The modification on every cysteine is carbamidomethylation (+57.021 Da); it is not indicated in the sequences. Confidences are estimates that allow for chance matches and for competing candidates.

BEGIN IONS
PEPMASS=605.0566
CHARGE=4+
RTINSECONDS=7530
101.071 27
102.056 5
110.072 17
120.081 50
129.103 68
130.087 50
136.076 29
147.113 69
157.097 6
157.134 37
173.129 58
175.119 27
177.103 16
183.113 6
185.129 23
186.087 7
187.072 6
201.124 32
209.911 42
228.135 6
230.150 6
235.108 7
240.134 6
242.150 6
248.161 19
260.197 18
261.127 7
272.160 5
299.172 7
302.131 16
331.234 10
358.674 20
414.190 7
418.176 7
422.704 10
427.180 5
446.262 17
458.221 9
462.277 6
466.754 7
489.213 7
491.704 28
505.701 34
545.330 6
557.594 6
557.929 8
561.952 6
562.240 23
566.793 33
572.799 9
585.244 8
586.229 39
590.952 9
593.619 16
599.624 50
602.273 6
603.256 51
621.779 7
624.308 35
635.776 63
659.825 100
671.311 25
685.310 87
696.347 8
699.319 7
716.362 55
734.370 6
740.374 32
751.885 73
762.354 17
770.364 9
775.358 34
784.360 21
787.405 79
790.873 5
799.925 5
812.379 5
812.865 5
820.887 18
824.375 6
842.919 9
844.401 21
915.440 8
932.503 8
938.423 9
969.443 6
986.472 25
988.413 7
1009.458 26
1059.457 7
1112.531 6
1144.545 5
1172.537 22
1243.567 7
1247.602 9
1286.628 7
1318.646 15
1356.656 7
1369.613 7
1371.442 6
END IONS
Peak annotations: 147.113 -> y1 +K; 260.197 -> y2 +L; 331.234 -> y3 +A; 462.277 -> y4 +M; 932.503 -> y8; 466.754 -> y8++; 566.793 -> y10++ +AE; 1247.602 -> y11 +D; 624.308 -> y11++; 1318.646 -> y12 +A; 659.825 -> y12++; 716.362 -> y13++ +I; 751.885 -> y14++ +A; 787.405 -> y15++ +A; 418.176 -> b3 +KQ[+0.9840]C; 489.213 -> b4 +A; 603.256 -> b5 +N; 302.131 -> b5++; 358.674 -> b6++ +L; 844.401 -> b7 +Q; 422.704 -> b7++; 915.440 -> b8 +A; 458.221 -> b8++; 986.472 -> b9 +A; 1356.656 -> b13; 129.103 -> y1-H2O; 130.087 -> y1-NH3; 842.919 -> y16-NH3++; 240.134 -> b2-H2O; 585.244 -> b5-H2O; 586.229 -> b5-NH3; 699.319 -> b6-NH3; 414.190 -> b7-NH3++; 969.443 -> b9-NH3; 230.150 -> a2; 157.134 -> int. AI-CO; 185.129 -> int. AI; 186.087 -> int. AN; 187.072 -> int. AD; 228.135 -> int. NL; 242.150 -> int. LQ; 299.172 -> int. ANL; 101.071 -> imm(Q); 102.056 -> imm(E)
Best hit: KQ[+0.9840]CANLQAAIADAEQRGEMALK
ID confidence: very likely
Mods: deamidation on Q2; Chemical formula: C99H169N31O35S2; Error: +5.5 ppm; Share of listed intensity explained: 51%; Precursor neutral mass: 2416.197 Da

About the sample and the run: Sample origin: Homo sapiens. Proteins were cut into peptides with trypsin. The fragments were produced by HCD.